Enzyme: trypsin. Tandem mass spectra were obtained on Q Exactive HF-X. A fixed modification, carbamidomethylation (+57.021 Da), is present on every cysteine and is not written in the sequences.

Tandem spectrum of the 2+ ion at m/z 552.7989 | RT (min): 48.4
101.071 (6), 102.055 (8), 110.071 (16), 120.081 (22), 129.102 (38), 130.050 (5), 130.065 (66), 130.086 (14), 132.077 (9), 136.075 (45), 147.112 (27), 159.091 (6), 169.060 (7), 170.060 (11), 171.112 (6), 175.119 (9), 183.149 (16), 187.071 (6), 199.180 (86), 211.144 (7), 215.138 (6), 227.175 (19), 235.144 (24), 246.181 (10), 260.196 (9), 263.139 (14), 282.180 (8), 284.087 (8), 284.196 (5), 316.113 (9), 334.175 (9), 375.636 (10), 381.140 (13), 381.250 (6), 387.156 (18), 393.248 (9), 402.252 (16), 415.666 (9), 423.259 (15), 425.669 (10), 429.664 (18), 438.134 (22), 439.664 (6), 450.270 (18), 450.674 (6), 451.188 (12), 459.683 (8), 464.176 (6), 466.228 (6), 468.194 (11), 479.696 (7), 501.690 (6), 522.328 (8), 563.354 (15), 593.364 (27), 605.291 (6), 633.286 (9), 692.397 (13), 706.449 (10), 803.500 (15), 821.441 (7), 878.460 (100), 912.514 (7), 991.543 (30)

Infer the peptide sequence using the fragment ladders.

Precursor m/z = 552.7989, charge = 2+, neutral mass = 1103.583 Da.

Take water plus a proton (19.018) as the start and read the y series from the C-terminus:
y1 147.112: +128.094 = K
y2 260.196: +113.084 = L/I
y3 423.259: +163.063 = Y
y4 522.328: +99.069 = V
y5 593.364: +71.036 = A
y6 706.449: +113.085 = L/I
y7 803.500: +97.051 = P
Mass difference, last y ion to MH+: 301.09 = maybe D + W; order not shown

Sequence with mass gaps: [301.09 Da]PLAVYLK. I and L are not distinguished.

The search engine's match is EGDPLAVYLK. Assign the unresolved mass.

Gap 301.09 -> EGD (301.091)
Total: 1103.586 Da calculated, 1103.583 Da from the precursor.

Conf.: high, 99%
Peak identities: y1 = 147.112, y2 = 260.196, y3 = 423.259, y4 = 522.328, y5 = 593.364, y6 = 706.449, y7 = 803.500, y7++ = 402.252, b2 = 187.071, y1-H2O = 129.102, y1-NH3 = 130.086, b2-H2O = 169.060, b3-H2O = 284.087, b4-H2O = 381.140, a1 = 102.055, int. PLA = 282.180, int. LAV = 284.196, int. AVY = 334.175, int. PLAV = 381.250, imm(Y) = 136.075